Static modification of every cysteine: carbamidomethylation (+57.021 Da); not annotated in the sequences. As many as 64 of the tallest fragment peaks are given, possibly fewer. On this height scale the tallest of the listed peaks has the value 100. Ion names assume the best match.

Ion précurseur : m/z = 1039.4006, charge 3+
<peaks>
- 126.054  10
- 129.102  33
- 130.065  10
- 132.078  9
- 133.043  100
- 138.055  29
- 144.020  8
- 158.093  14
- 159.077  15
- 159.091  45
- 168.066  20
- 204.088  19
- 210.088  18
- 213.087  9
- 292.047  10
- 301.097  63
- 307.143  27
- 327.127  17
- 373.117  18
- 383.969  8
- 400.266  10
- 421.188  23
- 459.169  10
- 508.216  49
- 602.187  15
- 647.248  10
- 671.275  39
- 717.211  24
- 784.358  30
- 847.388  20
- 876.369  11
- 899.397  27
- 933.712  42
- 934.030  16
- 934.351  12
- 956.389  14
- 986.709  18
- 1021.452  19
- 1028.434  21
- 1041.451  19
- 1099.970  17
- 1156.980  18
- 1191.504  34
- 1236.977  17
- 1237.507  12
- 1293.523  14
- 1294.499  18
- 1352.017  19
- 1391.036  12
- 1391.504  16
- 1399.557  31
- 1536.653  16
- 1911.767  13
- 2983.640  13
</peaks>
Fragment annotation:
307.143: y2
421.188: y3
508.216: y4
671.275: y5
784.358: y6
899.397: y7
1028.434: y8
1191.504: y9
1536.653: y12
876.369: y14++
1911.767: y15
956.389: y15++
1041.451: y17++
1293.523: y21++
1399.557: y23++
986.709: y24+++
159.077: b2
129.102: y1-H2O
1391.036: y23-NH3++
301.097: b3-H2O
373.117: int. CPD
602.187: int. PDNCD
717.211: int. PDNCDD
133.043: imm(C(cam))
Sequence: ASCPDNCDDGLCTNGCKYEDLYSNCK
Confidence: 0.99
Modifications: only the fixed ones
Formula: C122H186N36O50S5
Theoretical neutral mass: 3115.1722 Da
Intensity explained: 57%
Protein: Cysteine-rich secretory protein 3 (CRISP3, P54108)
Protein positions: 192-217
Species: Homo sapiens
Peptide ends: one end was not made by the enzyme
Stretches of unproven order: A1-S2, P4-D5, N6-D9, G10-L11, T13-N14, G15-K17, C25-K26

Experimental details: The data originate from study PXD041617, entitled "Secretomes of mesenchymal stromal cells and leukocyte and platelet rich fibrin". Sample from Homo sapiens. Experimental condition: material: L-PRF conditioned medium; extract: conditioned medium, 3 kDa ultrafiltration. Protein cleavage by trypsin. Setup: LTQ Orbitrap Elite, HCD.